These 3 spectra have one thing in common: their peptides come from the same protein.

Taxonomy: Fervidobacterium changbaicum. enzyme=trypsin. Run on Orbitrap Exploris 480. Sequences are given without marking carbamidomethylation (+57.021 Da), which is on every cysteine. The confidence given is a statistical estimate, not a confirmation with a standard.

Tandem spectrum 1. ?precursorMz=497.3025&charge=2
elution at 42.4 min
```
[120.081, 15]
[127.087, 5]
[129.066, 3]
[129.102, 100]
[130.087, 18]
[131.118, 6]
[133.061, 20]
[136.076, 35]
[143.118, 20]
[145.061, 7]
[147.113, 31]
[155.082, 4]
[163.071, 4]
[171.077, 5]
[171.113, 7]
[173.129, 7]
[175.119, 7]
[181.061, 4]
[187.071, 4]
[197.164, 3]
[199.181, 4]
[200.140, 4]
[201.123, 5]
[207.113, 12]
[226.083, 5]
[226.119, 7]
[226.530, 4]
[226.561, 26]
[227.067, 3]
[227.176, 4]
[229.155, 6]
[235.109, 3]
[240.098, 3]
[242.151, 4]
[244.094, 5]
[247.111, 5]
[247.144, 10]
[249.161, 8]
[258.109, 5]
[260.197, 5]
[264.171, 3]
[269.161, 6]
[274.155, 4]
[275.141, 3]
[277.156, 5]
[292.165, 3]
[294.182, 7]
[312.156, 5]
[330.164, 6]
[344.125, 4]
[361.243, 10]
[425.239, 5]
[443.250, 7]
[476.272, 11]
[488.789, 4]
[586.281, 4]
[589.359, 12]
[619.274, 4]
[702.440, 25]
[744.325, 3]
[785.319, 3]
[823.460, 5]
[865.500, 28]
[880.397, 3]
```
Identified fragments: [(147.11, "y1 +K"), (260.20, "y2 +L"), (361.24, "y3 +T"), (476.27, "y4 +D"), (589.36, "y5 +I"), (702.44, "y6 +I"), (865.50, "y7 +Y"), (292.17, "b2 +KY"), (129.10, "y1-H2O"), (130.09, "y1-NH3"), (274.16, "b2-H2O"), (275.14, "b2-NH3"), (264.17, "a2"), (488.79, "prec-NH3++"), (312.16, "int IDT-H2O"), (330.16, "int IDT"), (443.25, "int IIDT"), (136.08, "immonium Y")]
Peptide call: KYIIDTLK
Confidence in the match: 0.99

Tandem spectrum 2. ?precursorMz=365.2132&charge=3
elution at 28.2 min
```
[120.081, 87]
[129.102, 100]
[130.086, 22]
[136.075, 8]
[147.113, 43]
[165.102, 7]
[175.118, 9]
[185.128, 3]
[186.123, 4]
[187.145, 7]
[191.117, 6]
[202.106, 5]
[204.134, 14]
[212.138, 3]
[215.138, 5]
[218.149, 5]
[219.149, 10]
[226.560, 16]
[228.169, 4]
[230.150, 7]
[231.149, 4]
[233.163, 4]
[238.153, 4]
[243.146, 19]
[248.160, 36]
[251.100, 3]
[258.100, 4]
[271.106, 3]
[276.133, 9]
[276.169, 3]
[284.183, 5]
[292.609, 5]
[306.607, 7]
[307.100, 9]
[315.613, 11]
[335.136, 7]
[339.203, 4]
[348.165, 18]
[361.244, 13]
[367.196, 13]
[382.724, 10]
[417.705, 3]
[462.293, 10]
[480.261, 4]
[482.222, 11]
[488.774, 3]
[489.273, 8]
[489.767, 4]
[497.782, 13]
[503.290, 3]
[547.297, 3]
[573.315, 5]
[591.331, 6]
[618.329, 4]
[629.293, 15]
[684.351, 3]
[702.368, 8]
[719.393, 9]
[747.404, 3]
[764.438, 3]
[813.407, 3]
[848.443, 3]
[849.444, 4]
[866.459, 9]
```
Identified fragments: [(147.11, "y1 +K"), (248.16, "y2 +T"), (361.24, "y3 +L"), (462.29, "y4 +T"), (591.33, "y5 +E"), (719.39, "y6 +Q"), (866.46, "y7 +F"), (497.78, "y8++ +K"), (228.17, "b2 +VK"), (367.20, "b6++"), (129.10, "y1-H2O"), (130.09, "y1-NH3"), (230.15, "y2-H2O"), (702.37, "y6-NH3"), (848.44, "y7-H2O"), (488.77, "y8-H2O++"), (489.27, "y8-NH3++"), (243.15, "b4-H2O++"), (187.15, "int TL-CO"), (215.14, "int TL"), (276.13, "int FQ"), (276.17, "int KF"), (120.08, "immonium F"), (849.44, "y7-H2O isotope")]
Peptide call: VKFQETLTK
Confidence in the match: 0.99

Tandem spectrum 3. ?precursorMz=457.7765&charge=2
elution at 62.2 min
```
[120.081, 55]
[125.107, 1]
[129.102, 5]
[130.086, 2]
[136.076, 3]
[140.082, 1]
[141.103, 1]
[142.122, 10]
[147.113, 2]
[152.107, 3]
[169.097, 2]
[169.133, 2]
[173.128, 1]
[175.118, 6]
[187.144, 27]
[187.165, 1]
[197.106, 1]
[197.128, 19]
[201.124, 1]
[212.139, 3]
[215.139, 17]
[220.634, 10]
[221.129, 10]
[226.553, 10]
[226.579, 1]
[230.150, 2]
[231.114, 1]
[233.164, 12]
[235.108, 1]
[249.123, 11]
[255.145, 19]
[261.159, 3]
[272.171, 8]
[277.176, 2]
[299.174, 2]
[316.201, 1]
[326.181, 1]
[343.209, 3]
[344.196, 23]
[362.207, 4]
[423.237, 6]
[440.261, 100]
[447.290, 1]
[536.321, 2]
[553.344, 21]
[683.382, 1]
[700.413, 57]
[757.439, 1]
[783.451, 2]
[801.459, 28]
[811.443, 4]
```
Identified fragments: [(175.12, "y1 +R"), (272.17, "y2 +P"), (343.21, "y3 +A"), (440.26, "y4 +P"), (220.63, "y4++"), (553.34, "y5 +L"), (277.18, "y5++"), (700.41, "y6 +F"), (801.46, "y7 +T"), (215.14, "b2 +IT"), (362.21, "b3 +F"), (255.15, "y2-NH3"), (326.18, "y3-NH3"), (423.24, "y4-NH3"), (536.32, "y5-NH3"), (683.38, "y6-NH3"), (783.45, "y7-H2O"), (197.13, "b2-H2O"), (344.20, "b3-H2O"), (187.14, "a2"), (141.10, "int PA-CO"), (169.10, "int PA"), (221.13, "int TF-CO"), (231.11, "int TF-H2O"), (233.16, "int FL-CO"), (249.12, "int TF"), (261.16, "int FL"), (120.08, "immonium F")]
Peptide call: ITFLPAPR
Confidence in the match: 0.99

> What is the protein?
pullulanase (pulA, A0ABX5QSC7).

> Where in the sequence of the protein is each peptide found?
VKFQETLTK (77-85), KYIIDTLK (522-529), ITFLPAPR (770-777).

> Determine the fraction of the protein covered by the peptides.
3% (25 of 849 residues).